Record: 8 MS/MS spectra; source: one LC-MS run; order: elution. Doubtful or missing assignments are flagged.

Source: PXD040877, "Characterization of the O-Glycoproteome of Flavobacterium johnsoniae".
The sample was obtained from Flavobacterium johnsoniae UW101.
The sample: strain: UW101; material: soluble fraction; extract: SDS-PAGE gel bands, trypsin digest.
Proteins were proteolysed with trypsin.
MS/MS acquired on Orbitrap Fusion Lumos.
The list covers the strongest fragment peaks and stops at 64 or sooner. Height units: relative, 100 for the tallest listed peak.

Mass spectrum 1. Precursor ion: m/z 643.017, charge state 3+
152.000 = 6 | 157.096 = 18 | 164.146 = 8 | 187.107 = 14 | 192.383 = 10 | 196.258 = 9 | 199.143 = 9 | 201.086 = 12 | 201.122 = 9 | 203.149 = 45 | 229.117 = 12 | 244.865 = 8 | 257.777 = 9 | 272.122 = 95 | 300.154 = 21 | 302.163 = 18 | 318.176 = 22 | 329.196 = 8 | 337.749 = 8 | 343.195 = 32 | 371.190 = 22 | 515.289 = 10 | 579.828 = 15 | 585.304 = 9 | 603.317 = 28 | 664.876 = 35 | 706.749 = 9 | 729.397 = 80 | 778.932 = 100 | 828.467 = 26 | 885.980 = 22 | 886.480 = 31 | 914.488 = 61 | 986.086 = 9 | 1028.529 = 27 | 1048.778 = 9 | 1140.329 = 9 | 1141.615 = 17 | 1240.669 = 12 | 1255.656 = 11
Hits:
#1 VGDVVEAVILTLDREDR(+28.03)	highly likely
Modified residues: dimethylation on R17
Neutral mass: 1926.029 Da
Explained peaks:
  203.15 y1+
  318.18 y2+
  603.32 y4+
  302.16 y4++
  579.83 y9++
  664.88 y11++
  729.40 y12++
  778.93 y13++
  828.47 y14++
  885.98 y15++
  914.49 y16++
  157.10 b2+
  272.12 b3+
  371.19 b4+
  585.30 y4-H2O+
  1028.53 y8-NH3+
  1141.62 y9-NH3+
  343.20 a4+
  199.14 int VV
  201.09 int EA
  201.12 int VE-CO
  229.12 int VE
  300.15 int VEA
  886.48 y15++ 13C

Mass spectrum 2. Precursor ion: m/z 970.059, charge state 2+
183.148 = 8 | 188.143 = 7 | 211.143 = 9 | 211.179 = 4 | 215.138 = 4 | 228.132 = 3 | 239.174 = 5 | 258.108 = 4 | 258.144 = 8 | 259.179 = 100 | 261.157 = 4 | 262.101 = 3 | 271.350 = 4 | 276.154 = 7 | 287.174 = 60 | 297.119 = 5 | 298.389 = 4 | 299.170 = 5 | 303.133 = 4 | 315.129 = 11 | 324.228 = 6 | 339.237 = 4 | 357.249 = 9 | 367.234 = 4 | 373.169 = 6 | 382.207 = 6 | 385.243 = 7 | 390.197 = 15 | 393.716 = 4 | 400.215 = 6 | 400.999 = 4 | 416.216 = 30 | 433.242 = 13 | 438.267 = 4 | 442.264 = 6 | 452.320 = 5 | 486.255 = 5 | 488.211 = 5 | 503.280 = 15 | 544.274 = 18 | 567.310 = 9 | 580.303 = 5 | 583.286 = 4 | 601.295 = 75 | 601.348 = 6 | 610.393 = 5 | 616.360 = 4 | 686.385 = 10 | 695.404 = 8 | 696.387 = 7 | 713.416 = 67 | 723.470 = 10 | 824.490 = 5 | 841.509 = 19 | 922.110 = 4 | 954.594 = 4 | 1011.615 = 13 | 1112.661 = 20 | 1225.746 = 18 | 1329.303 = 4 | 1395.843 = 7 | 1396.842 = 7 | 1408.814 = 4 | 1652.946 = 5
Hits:
#1 (+26.02)-LFEQGIITGIKPILNEK	highly likely
Modified residues: an acetaldehyde adduct on the N-terminus
Neutral mass: 1938.103 Da
Explained peaks:
  276.15 y2+
  390.20 y3+
  503.28 y4+
  616.36 y5+
  713.42 y6+
  841.51 y7+
  954.59 y8+
  1011.62 y9+
  1112.66 y10+
  1225.75 y11+
  1395.84 y13+
  1652.95 y15+
  287.17 b2+
  416.22 b3+
  544.27 b4+
  601.30 b5+
  258.14 y2-H2O+
  373.17 y3-NH3+
  486.26 y4-NH3+
  695.40 y6-H2O+
  696.39 y6-NH3+
  824.49 y7-NH3+
  583.29 b5-H2O+
  259.18 a2+
  183.15 int PI-CO
  211.14 int PI
  215.14 int IT
  228.13 int LN
  258.11 int EQ
  297.12 int EQG-H2O
  299.17 int QGI
  315.13 int EQG
  324.23 int PIL
  339.24 int IKP
  385.24 int GIIT
  438.27 int PILN
  452.32 int IKPI
  567.31 int PILNE
  1396.84 y13+ 13C

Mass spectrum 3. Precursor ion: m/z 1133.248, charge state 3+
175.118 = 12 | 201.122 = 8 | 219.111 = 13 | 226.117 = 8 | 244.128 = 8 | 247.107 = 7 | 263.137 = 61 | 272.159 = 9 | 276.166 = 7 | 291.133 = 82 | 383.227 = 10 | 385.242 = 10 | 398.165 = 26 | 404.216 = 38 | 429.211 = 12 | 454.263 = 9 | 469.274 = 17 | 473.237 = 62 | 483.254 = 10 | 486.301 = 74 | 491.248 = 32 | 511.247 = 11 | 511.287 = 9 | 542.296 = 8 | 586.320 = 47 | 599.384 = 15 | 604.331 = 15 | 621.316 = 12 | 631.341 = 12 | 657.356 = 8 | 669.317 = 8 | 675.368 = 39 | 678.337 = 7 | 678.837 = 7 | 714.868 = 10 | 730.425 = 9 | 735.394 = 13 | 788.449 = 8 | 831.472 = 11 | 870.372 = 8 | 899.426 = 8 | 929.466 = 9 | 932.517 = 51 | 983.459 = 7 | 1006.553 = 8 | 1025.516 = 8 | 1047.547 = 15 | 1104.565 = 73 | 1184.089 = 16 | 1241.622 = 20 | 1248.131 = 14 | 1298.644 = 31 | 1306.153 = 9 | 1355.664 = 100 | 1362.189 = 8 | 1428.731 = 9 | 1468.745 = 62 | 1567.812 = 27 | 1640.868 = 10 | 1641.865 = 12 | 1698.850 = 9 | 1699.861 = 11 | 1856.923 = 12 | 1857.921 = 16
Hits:
#1 (+26.02)-TYLSLALDKPANDISAMVIGGHGDTTMIPLTR	highly likely
Modified residues: an acetaldehyde adduct on the N-terminus
Neutral mass: 3396.722 Da
Explained peaks:
  175.12 y1+
  276.17 y2+
  486.30 y4+
  599.38 y5+
  730.43 y6+
  831.47 y7+
  932.52 y8+
  1047.55 y9+
  1104.57 y10+
  1241.62 y11+
  621.32 y11++
  1298.64 y12+
  1355.66 y13+
  678.34 y13++
  1468.75 y14+
  1567.81 y15+
  1698.85 y16+
  1856.92 y18+
  1184.09 y23++
  1248.13 y24++
  1362.19 y26++
  291.13 b2+
  404.22 b3+
  491.25 b4+
  604.33 b5+
  675.37 b6+
  788.45 b7+
  657.36 b12++
  1428.73 b13+
  714.87 b13++
  469.27 y4-NH3+
  473.24 b4-H2O+
  586.32 b5-H2O+
  263.14 a2+
  201.12 int LS
  244.13 int DK
  272.16 int SLA
  385.24 int LSLA
  398.17 int PAND
  454.26 int LDKP
  511.25 int PANDI
  678.84 y13++ 13C
  1699.86 y16+ 13C
  1857.92 y18+ 13C

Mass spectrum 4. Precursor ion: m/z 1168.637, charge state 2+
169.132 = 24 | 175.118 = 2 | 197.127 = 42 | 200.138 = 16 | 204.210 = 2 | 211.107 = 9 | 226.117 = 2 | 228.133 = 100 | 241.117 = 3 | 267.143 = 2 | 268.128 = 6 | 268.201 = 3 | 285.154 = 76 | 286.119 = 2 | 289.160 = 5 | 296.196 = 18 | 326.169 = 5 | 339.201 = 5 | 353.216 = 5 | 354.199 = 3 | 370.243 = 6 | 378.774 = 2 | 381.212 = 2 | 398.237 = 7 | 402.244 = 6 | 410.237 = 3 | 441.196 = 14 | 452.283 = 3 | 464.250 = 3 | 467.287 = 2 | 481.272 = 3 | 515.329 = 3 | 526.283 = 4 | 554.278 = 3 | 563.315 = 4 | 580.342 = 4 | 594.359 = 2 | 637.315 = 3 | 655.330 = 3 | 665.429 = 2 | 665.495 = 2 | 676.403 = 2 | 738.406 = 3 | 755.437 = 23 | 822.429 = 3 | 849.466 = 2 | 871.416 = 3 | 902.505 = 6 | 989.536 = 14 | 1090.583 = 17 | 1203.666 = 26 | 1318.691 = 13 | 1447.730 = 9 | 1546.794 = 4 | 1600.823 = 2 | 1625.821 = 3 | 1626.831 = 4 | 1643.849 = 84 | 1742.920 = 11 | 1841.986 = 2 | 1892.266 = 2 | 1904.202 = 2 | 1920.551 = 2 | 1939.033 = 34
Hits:
#1 NLGIPVVPVEDITSFPE(+14.02)ILGGR	highly likely
Modified residues: methylation on E17
Neutral mass: 2335.259 Da
Explained peaks:
  175.12 y1+
  289.16 y3+
  402.24 y4+
  515.33 y5+
  755.44 y7+
  902.51 y8+
  989.54 y9+
  1090.58 y10+
  1203.67 y11+
  1318.69 y12+
  1447.73 y13+
  1546.79 y14+
  1643.85 y15+
  822.43 y15++
  1742.92 y16+
  1841.99 y17+
  1939.03 y18+
  228.13 b2+
  285.15 b3+
  398.24 b4+
  594.36 b6+
  738.41 y7-NH3+
  1626.83 y15-NH3+
  211.11 b2-NH3+
  267.14 b3-H2O+
  268.13 b3-NH3+
  381.21 b4-NH3+
  676.40 b7-NH3+
  200.14 a2+
  370.24 a4+
  169.13 int PV-CO
  197.13 int PV
  241.12 int PE(+14.02)
  296.20 int PVV
  326.17 int PVE
  354.20 int PE(+14.02)I
  441.20 int PVED
  467.29 int PE(+14.02)IL
  554.28 int PVEDI
  655.33 int PVEDIT

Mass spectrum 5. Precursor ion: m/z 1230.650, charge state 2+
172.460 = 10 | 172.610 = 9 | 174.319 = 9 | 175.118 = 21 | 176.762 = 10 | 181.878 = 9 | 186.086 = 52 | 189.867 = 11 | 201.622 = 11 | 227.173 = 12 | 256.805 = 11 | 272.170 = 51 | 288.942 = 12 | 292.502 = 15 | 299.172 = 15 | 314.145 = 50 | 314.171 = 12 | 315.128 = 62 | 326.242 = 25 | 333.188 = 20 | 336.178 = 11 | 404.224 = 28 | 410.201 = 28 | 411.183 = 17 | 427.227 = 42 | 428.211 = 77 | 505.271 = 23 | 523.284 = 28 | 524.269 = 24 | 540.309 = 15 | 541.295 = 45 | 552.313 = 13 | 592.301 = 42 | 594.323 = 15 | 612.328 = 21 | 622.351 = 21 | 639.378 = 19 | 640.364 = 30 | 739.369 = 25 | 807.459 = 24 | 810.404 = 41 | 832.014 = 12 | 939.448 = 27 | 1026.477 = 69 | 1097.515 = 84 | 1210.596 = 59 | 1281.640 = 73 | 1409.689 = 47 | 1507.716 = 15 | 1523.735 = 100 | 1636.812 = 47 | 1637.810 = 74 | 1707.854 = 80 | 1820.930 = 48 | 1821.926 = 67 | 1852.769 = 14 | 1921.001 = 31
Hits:
#1 NAQ(+0.98)LLVLAINQALASEAFSTAGTR	more likely than not
#2 N(+0.98)AQLLVLAINQALASEAFSTAGTR	less likely
Neutral mass: 2459.285 Da
Explained peaks (top candidate):
  175.12 y1+
  333.19 y3+
  404.22 y4+
  505.27 y5+
  592.30 y6+
  739.37 y7+
  810.40 y8+
  939.45 y9+
  1026.48 y10+
  1097.52 y11+
  1210.60 y12+
  1281.64 y13+
  1409.69 y14+
  1523.74 y15+
  1636.81 y16+
  1707.85 y17+
  1820.93 y18+
  186.09 b2+
  315.13 b3+
  428.21 b4+
  541.30 b5+
  640.36 b6+
  410.20 b4-H2O+
  411.18 b4-NH3+
  523.28 b5-H2O+
  524.27 b5-NH3+
  622.35 b6-H2O+
  807.46 b8-NH3+
  227.17 int LL
  299.17 int AIN
  314.15 int NQA
  314.17 int AQ(+0.98)L
  326.24 int LLV
  427.23 int AINQ
  1637.81 y16+ 13C
  1821.93 y18+ 13C

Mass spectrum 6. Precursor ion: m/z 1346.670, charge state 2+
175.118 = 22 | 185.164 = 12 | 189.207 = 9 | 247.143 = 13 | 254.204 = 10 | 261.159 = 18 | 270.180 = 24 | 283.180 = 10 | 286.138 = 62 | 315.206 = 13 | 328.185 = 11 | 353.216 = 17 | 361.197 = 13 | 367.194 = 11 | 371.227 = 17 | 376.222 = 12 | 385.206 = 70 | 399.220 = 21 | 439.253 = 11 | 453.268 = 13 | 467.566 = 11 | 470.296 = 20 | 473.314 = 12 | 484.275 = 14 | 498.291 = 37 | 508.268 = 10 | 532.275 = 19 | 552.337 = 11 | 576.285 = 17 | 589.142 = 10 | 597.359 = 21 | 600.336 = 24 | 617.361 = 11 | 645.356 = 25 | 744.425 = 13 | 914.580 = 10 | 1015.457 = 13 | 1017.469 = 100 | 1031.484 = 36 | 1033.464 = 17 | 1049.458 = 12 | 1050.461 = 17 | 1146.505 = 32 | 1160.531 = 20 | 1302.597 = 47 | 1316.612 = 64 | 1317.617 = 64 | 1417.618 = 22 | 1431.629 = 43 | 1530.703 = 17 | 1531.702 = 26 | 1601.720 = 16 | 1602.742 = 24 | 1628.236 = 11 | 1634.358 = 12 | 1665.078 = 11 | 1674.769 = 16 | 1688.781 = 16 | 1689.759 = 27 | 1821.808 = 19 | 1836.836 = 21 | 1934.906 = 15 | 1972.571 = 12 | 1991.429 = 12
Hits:
#1 VLDGLVFLFSAVDGVE(+14.02)PQSETNWR	about even
#2 VLDGLVFLFSAVDGVEPQSE(+14.02)TNWR	about even
Neutral mass: 2691.325 Da
Explained peaks (top candidate):
  175.12 y1+
  361.20 y2+
  576.29 y4+
  1017.47 y8+
  1160.53 y9+
  1316.61 y11+
  1431.63 y12+
  1530.70 y13+
  1688.78 y15+
  328.19 b3+
  385.21 b4+
  498.29 b5+
  597.36 b6+
  744.43 b7+
  367.19 b4-H2O+
  185.16 a2+
  470.30 a5+
  270.18 int GLV
  286.14 int LDG
  399.22 int LDGL
  1317.62 y11+ 13C
  1531.70 y13+ 13C

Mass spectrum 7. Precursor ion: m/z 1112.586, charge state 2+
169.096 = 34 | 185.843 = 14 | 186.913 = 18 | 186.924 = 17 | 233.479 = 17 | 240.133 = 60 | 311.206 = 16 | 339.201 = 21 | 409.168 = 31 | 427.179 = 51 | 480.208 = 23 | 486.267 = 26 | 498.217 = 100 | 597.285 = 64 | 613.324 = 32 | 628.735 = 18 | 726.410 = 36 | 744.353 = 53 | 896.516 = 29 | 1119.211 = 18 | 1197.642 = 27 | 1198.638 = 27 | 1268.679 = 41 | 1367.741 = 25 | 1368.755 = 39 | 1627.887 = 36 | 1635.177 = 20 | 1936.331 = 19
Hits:
#1 (+42.01)-TDPAAVFIVATEAGILHELSK	highly likely
Modified residues: acetylation on the N-terminus
Neutral mass: 2223.157 Da
Explained peaks:
  613.32 y5+
  726.41 y6+
  896.52 y8+
  1197.64 y11+
  1268.68 y12+
  1367.74 y13+
  1627.89 y15+
  427.18 b4+
  498.22 b5+
  597.29 b6+
  744.35 b7+
  409.17 b4-H2O+
  480.21 b5-H2O+
  169.10 int PA
  240.13 int PAA
  339.20 int PAAV
  486.27 int PAAVF
  1198.64 y11+ 13C
  1368.76 y13+ 13C

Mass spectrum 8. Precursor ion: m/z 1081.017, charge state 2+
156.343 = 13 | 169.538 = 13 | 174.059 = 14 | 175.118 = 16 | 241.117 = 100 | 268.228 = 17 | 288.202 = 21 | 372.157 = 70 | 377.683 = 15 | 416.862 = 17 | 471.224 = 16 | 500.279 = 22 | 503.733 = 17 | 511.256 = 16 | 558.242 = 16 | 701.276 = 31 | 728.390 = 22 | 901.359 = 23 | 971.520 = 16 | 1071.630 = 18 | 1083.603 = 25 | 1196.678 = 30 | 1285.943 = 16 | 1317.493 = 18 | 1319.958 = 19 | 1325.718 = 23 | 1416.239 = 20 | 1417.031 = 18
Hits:
#1 (+26.02)-VDMVDDAELLELVEM(+15.99)EIR	about even
Neutral mass: 2160.019 Da
Explained peaks:
  175.12 y1+
  288.20 y2+
  241.12 b2+
  372.16 b3+
  471.22 b4+
  701.28 b6+
  901.36 b8+
  500.28 y4-CH4SO+
  728.39 y6-CH4SO+
  1083.60 y9-CH4SO+
  1196.68 y10-CH4SO+
  1325.72 y11-CH4SO+